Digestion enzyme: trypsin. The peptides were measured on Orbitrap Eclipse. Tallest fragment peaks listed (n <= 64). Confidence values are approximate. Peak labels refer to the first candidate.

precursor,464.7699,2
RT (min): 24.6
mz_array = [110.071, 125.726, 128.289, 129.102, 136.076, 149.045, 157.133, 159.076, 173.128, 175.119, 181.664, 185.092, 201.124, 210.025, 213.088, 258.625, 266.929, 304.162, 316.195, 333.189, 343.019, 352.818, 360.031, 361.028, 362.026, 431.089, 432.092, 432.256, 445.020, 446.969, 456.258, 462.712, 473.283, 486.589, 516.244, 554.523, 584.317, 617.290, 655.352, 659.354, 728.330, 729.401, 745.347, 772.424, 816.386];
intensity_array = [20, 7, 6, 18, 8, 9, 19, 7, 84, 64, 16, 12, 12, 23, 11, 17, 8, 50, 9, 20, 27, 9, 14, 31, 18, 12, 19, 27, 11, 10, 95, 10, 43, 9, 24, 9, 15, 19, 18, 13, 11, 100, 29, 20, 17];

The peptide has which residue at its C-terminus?
Residue: arginine (R).

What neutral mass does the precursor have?
The calculation (m/z − 1.00728) × 2 returns 927.525 Da.

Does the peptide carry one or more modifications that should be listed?
No modifications to list.

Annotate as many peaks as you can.
y1 +R (175.119) | y4 +QAV (473.283) | y6 +AD (659.354) | y7 +L (772.424) | b4 (456.258) | b5 +Q (584.317) | b6 +A (655.352)

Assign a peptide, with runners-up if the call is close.
1. RLADQAVR: 99%
Further peaks fit a co-eluting peptide: LAQTPDER/2 at m/z 465.24, with y2 (304.162) | y4 (516.244) | y5 (617.290) | y6 (745.347) | y7 (816.386)